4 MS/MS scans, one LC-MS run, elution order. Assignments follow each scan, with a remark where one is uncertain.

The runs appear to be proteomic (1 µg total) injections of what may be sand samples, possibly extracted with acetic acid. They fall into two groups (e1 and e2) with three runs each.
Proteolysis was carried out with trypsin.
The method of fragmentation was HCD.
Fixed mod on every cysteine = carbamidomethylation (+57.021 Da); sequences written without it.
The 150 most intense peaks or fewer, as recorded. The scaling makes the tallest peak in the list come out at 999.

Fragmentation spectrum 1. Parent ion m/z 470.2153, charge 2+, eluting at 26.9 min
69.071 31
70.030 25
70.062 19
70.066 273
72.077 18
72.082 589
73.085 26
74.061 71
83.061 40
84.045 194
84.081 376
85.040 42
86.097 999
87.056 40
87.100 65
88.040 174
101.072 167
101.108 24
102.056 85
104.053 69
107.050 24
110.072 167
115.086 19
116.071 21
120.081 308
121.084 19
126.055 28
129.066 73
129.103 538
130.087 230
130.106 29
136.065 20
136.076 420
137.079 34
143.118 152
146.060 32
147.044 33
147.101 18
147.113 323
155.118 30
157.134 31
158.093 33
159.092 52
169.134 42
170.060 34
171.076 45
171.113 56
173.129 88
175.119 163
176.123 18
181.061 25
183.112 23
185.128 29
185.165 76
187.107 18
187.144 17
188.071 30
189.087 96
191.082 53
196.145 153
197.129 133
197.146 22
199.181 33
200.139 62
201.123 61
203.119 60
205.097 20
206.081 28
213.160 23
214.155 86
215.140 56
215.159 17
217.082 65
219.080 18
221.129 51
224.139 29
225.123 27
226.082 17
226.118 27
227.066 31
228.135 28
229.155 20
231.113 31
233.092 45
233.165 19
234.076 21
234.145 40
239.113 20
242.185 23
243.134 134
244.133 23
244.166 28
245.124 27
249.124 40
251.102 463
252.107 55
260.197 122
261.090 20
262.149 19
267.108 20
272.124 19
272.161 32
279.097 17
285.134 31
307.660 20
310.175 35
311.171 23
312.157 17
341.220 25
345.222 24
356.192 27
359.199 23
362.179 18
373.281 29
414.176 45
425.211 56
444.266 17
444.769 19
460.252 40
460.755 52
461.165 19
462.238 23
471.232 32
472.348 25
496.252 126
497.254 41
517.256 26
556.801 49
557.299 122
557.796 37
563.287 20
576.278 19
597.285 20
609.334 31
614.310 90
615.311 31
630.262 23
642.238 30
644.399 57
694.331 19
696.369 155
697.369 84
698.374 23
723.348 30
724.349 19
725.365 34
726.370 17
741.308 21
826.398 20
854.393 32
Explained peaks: no assignments
Peptide: unknown

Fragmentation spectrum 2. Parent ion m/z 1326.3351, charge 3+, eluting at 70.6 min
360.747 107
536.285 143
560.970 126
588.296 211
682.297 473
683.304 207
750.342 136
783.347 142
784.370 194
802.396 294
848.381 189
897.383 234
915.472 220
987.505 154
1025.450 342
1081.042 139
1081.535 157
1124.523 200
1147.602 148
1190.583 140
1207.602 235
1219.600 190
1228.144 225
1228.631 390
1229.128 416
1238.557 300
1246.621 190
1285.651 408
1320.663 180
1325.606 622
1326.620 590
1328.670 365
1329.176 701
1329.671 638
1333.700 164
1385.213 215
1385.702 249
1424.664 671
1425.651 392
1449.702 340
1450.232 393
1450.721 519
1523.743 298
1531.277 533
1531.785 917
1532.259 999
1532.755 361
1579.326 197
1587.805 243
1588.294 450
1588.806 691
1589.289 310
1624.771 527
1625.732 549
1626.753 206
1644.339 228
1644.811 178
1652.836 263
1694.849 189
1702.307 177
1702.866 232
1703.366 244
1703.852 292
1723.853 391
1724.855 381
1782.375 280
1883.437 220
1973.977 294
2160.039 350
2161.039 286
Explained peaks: 682.297 y5, 783.347 y6 +T, 897.383 y7 +N, 1025.450 y8 +Q, 1124.523 y9 +V, 1238.557 y10 +N, 1424.664 y12 +VS, 1523.743 y13 +V, 1624.771 y14 +T, 1723.853 y15 +V, 1973.977 y17 +HL, 987.505 y17 2+, 2160.039 y19 +GE, 1228.144 y22 2+ +PVV, 1328.670 y24 2+ +SN, 1385.213 y25 2+ +I, 1449.702 y26 2+ +E, 1531.277 y27 2+ +Y, 1587.805 y28 2+ +L, 802.396 b8, 915.472 b9 +L, 1207.602 b11 +YE, 1320.663 b12 +I, 1219.600 y22-NH3 2+, 784.370 b8-H2O, 1190.583 b11-NH3, 683.304 y5 13C, 1329.176 y24 2+ 13C, 1329.671 y24 2+ 13C2, 1531.785 y27 2+ 13C, 1588.294 y28 2+ 13C, 1588.806 y28 2+ 13C2, 1724.855 y15 13C, 2161.039 y19 13C
Peptide: IVDSGTTQLYEISNPVVGEHLVTVVSNVQNTPCSYR as its M+1 isotope
Probability correct: 99%
Could also be: none in contention
Molecular formula: C172H275N47O59S | Theoretical neutral mass: 3974.9684 Da | Cleavages seen: 18 of 35

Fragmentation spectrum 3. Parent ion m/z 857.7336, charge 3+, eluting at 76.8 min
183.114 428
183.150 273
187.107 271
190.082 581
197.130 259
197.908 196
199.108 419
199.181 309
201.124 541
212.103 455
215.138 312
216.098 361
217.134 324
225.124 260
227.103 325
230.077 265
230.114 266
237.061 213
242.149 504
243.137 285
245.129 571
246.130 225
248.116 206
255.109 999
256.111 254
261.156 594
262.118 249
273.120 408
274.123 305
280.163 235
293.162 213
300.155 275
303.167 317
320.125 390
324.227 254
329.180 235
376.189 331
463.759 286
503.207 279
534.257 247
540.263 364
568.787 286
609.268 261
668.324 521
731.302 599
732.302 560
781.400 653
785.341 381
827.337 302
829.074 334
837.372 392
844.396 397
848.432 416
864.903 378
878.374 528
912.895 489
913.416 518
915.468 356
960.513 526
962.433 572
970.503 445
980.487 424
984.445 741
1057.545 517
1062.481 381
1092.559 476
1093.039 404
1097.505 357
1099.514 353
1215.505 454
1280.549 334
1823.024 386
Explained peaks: 261.156 y2 +NK, 376.189 y3 +D, 837.372 y7, 984.445 y8 +F, 212.103 b2 +NP, 731.302 b6, 844.396 b7 +I, 540.263 y9-H2O 2+, 1097.505 y19-H2O 2+, 732.302 b6 13C
Peptide: NPFEENIQLSDADIFNFEADNK as its M+1 isotope
Probability correct: 90%
Could also be: none in contention
Molecular formula: C113H164N28O41 | Theoretical neutral mass: 2569.1609 Da | Cleavages seen: 7 of 21

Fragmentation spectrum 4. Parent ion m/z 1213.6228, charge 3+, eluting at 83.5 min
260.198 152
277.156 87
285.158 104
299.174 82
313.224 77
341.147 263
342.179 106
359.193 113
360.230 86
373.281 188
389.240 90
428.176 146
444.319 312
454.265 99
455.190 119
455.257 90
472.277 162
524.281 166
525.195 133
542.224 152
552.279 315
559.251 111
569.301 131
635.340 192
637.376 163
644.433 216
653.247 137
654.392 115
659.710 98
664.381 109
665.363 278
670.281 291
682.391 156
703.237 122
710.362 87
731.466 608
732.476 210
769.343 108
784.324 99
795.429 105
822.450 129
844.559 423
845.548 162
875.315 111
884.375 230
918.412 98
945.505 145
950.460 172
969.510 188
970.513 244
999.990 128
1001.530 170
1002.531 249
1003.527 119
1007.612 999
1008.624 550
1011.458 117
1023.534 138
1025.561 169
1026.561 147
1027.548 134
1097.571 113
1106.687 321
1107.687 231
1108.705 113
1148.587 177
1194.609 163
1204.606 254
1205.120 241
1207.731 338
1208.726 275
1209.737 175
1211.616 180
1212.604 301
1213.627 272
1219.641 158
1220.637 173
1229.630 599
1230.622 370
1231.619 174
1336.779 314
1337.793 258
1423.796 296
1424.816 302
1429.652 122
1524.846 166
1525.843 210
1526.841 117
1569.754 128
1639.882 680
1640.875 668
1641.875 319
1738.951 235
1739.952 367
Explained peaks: 260.198 y2 +LK, 373.281 y3 +L, 444.319 y4 +A, 644.433 y6 +SL, 731.466 y7 +S, 844.559 y8 +I, 1007.612 y9 +Y, 1106.687 y10 +V, 1207.731 y11 +T, 1336.779 y12 +E, 1423.796 y13 +S, 1524.846 y14 +T, 1639.882 y15 +D, 1738.951 y16 +V, 1204.606 y22 2+, 455.257 b6, 569.301 b7 +N, 682.391 b8 +L, 1229.630 b14, 1569.754 b17 +PQD, 552.279 b7-NH3, 664.381 b8-H2O, 665.363 b8-NH3, 822.450 b10-H2O, 969.510 b11-H2O, 970.513 b11-NH3, 1097.571 b13-H2O, 1211.616 b14-H2O, 654.392 a8, 277.156 internal YI, 285.158 internal GNL, 341.147 internal PQD, 342.179 internal NQV, 359.193 internal SSLA, 428.176 internal PQDS, 455.190 internal NPQD, 542.224 internal PQDSN, 670.281 internal PQDSNQ, 732.476 y7 13C, 1008.624 y9 13C, 1107.687 y10 13C, 1208.726 y11 13C, 1209.737 y11 13C2, 1337.793 y12 13C, 1525.843 y14 13C, 1526.841 y14 13C2, 1640.875 y15 13C, 1641.875 y15 13C2, 1739.952 y16 13C
Peptide: LGGLGGNLGTFGANPQDSNQVDTSETVYISSLALLK as its M+2 isotope
Probability correct: 98%
Could also be: none in contention
Molecular formula: C158H254N42O56 | Theoretical neutral mass: 3635.8319 Da | Cleavages seen: 19 of 35